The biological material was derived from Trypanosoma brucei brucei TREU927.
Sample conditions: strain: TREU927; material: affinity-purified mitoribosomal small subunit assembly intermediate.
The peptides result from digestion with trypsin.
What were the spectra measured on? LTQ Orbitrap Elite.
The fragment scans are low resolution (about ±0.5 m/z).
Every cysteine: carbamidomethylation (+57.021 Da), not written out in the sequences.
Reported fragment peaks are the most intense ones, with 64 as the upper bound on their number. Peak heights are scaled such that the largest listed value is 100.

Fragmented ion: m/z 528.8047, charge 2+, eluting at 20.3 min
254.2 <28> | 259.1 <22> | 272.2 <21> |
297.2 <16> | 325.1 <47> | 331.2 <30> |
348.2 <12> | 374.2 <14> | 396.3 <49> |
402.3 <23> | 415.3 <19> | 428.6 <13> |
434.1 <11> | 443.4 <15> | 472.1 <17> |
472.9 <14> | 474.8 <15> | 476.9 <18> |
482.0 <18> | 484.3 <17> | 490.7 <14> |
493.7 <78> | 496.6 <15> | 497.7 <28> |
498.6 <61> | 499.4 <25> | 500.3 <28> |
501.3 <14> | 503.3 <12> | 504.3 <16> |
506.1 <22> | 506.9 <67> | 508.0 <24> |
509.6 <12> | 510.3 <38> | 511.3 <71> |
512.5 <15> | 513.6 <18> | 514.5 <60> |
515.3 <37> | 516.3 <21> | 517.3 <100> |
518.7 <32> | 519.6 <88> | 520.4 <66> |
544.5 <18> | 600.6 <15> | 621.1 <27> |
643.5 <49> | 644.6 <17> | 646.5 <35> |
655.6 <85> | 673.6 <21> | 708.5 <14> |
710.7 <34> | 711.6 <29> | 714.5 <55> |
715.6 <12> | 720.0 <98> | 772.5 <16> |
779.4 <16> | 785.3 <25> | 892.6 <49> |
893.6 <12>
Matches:
#1 EAAAAQLAAIK	very strong, 99%
Calculated monoisotopic mass: 1055.5975 Da
Matched intensity: 25%
Observed mass: 1055.595 Da
Residues the ladder does not order: E1-A3, A9-K11
Explained peaks:
254.2 <28> "?" | 259.1 <22> "?" | 272.2 <21> "b3" |
297.2 <16> "?" | 325.1 <47> "b4-18" | 331.2 <30> "y3" |
348.2 <12> "?" | 374.2 <14> "?" | 396.3 <49> "b5-18" |
402.3 <23> "y4" | 415.3 <19> "?" | 428.6 <13> "?" |
434.1 <11> "?" | 443.4 <15> "?" | 472.1 <17> "?" |
472.9 <14> "?" | 474.8 <15> "?" | 476.9 <18> "?" |
482.0 <18> "?" | 484.3 <17> "?" | 490.7 <14> "?" |
493.7 <78> "?" | 496.6 <15> "?" | 497.7 <28> "?" |
498.6 <61> "?" | 499.4 <25> "?" | 500.3 <28> "?" |
501.3 <14> "?" | 503.3 <12> "?" | 504.3 <16> "?" |
506.1 <22> "?" | 506.9 <67> "?" | 508.0 <24> "?" |
509.6 <12> "?" | 510.3 <38> "?" | 511.3 <71> "?" |
512.5 <15> "?" | 513.6 <18> "?" | 514.5 <60> "?" |
515.3 <37> "y5" | 516.3 <21> "?" | 517.3 <100> "?" |
518.7 <32> "?" | 519.6 <88> "precursor-18^2" | 520.4 <66> "?" |
544.5 <18> "?" | 600.6 <15> "?" | 621.1 <27> "?" |
643.5 <49> "y6" | 644.6 <17> "y6+i" | 646.5 <35> "?" |
655.6 <85> "?" | 673.6 <21> "?" | 708.5 <14> "?" |
710.7 <34> "?" | 711.6 <29> "?" | 714.5 <55> "y7" |
715.6 <12> "y7+i" | 720.0 <98> "?" | 772.5 <16> "?" |
779.4 <16> "b9-18" | 785.3 <25> "?" | 892.6 <49> "b10-18" |
893.6 <12> "b10-18+i"